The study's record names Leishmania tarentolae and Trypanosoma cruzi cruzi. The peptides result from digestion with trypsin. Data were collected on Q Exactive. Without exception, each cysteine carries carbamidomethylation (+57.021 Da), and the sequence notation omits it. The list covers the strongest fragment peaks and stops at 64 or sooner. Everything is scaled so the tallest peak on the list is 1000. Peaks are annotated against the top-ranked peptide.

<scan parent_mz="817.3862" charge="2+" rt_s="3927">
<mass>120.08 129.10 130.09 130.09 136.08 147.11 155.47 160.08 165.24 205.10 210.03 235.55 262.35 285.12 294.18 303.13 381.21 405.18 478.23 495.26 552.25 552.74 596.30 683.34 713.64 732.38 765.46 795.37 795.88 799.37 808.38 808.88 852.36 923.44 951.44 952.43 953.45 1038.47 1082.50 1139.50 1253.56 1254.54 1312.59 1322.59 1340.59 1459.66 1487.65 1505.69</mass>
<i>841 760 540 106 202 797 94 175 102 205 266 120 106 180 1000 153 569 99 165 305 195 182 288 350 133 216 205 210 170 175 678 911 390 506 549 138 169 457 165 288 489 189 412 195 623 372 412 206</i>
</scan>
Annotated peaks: immonium F at 120.08, y(1)-H2O at 129.10, y(1)-NH3 at 130.09, immonium Y at 136.08, y(1) at 147.11, a(2) at 205.10, internal STN-H2O at 285.12, y(2) at 294.18, internal STN at 303.13, y(3) at 381.21, y(4)-NH3 at 478.23, y(4) at 495.26, b(4) at 552.25, y(5) at 596.30, y(6) at 683.34, parent-H2O++ at 808.38, parent-NH3++ at 808.88, b(7) at 852.36, a(8) at 923.44, b(8) at 951.44, y(9) at 953.45, b(9) at 1038.47, y(10) at 1082.50, b(10) at 1139.50, b(11) at 1253.56, a(12) at 1312.59, b(12)-H2O at 1322.59, b(12) at 1340.59, a(13) at 1459.66, b(13) at 1487.65
Candidate peptides: {"MTYREGNVSTNSFK": "99%"}
Mods: none
Theoretical neutral mass: 1632.7566 Da
Share of listed intensity explained: 82%
Bond coverage: 9 of 13
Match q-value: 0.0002
Order taken from the database: M1-R4, G6-N7